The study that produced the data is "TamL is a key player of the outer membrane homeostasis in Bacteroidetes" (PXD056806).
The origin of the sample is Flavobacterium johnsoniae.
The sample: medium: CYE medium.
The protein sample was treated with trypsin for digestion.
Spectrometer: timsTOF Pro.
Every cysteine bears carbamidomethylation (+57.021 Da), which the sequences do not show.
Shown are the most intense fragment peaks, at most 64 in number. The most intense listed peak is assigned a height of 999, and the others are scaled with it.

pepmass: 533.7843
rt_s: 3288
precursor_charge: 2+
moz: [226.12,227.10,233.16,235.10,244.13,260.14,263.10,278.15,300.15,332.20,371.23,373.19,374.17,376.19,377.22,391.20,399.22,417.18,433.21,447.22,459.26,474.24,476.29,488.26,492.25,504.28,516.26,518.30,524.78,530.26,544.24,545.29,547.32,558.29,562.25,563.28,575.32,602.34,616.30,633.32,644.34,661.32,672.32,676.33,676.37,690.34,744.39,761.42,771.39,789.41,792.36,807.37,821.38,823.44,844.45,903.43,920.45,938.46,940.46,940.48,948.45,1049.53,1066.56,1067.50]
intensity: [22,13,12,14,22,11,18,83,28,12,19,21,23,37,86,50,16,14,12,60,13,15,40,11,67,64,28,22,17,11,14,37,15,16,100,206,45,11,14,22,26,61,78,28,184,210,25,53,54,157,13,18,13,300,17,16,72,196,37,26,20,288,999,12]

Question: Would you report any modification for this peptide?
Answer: Negative.

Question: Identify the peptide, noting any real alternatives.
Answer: KDFLADVMK
Confidence: 0.99
Other candidates: n/a

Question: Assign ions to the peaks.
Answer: 226.12 b2-H2O, 227.10 b2-NH3, 244.13 b2, 260.14 y2-H2O, 263.10 internal DF, 278.15 y2, 300.15 internal LAD, 332.20 internal FLA, 373.19 b3-H2O, 374.17 b3-NH3, 376.19 internal DFL, 377.22 y3, 391.20 b3, 399.22 internal LADV, 447.22 internal DFLA, 474.24 y4-H2O, 476.29 a4, 492.25 y4, 504.28 b4, 524.78 precursor-H2O++, 547.32 a5, 558.29 b5-NH3, 563.28 y5, 575.32 b5, 676.37 y6, 690.34 b6, 761.42 a7, 789.41 b7, 823.44 y7, 903.43 b8-NH3, 920.45 b8, 938.46 y8, 1066.56 precursor

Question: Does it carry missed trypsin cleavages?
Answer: The chain stayed uncut after K1, which makes 1.

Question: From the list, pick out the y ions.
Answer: y2, y3, y4, y5, y6, y7 and y8.